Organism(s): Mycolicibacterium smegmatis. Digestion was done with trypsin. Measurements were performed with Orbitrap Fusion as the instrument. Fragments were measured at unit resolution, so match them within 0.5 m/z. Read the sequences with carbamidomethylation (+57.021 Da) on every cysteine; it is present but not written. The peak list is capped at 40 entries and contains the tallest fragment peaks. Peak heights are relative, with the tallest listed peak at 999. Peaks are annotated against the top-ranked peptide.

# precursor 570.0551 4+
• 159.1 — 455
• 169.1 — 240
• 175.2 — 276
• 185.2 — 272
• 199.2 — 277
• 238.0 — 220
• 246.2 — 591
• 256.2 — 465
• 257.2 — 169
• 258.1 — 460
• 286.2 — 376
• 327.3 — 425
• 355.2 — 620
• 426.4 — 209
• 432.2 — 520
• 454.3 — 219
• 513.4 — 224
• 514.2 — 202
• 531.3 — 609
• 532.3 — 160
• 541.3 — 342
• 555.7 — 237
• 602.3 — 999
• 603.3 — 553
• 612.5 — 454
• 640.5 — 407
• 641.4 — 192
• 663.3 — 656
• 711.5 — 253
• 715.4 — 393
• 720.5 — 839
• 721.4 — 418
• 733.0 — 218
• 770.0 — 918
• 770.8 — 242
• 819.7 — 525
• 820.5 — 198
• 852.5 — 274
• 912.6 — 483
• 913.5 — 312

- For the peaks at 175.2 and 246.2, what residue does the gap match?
  Difference 71.0, in line with alanine (A) (residue mass 71.0).

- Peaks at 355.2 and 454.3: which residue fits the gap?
  Taking the difference yields 99.1, in agreement with valine (V), residue mass 99.1.

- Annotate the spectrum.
  y1 175.2
y2 246.2
y4 432.2
y5 531.3
y6 602.3
y7 715.4
y8 852.5
y10++ 555.7
y11++ 612.5
y12++ 663.3
y13++ 720.5
y14++ 770.0
y15++ 819.7
y16++ 912.6
b4 355.2
b5 454.3
b6 640.5
a2 169.1
a3 256.2
y13-H2O++ or a7 711.5
immonium W 159.1
y5 13C 532.3
b6 13C 641.4

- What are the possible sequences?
  VPSAVWVVDTNKEHIAVGEAR
ID confidence: almost certain

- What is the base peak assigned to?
  Ion y6 is the peak at m/z 602.3: the last 6 residues (AVGEAR), charge 1+.

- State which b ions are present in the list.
  b4, b5 and b6.

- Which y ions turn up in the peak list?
  y1, y2, y4, y5, y6, y7, y8, y10, y11, y12, y13, y14, y15 and y16.

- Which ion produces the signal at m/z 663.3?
  m/z: 663.3 | Ion: y12++ | Description: the last 12 residues (TNKEHIAVGEAR), charge 2+